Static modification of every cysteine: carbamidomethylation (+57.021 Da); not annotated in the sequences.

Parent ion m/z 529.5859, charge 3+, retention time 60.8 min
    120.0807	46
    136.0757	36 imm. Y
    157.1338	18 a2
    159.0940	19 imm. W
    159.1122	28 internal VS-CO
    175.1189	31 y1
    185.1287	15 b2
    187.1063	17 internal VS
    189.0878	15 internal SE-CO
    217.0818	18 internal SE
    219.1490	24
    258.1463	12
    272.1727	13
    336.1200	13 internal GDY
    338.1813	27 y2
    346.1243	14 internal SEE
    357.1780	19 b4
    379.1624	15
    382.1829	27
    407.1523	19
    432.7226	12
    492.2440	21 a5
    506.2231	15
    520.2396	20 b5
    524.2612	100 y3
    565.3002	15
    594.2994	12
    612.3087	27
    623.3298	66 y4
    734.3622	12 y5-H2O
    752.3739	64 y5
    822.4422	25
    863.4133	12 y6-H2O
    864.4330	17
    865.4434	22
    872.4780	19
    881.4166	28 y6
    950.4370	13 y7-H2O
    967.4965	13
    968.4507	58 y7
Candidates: {"IAGDYVSEEVWYR": "99%"}
Precursor mass error: -3.4 ppm
Matched intensity: 67%
Backbone bonds with an ion: 10 of 12

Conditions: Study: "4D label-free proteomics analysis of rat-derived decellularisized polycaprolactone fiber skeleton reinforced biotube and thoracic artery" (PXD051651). Source organism: Rattus norvegicus. The sample: material: decellularized polycaprolactone fiber reinforced biotube. Peptides were generated by digestion with trypsin. MS/MS on Orbitrap Fusion, fragmentation by HCD.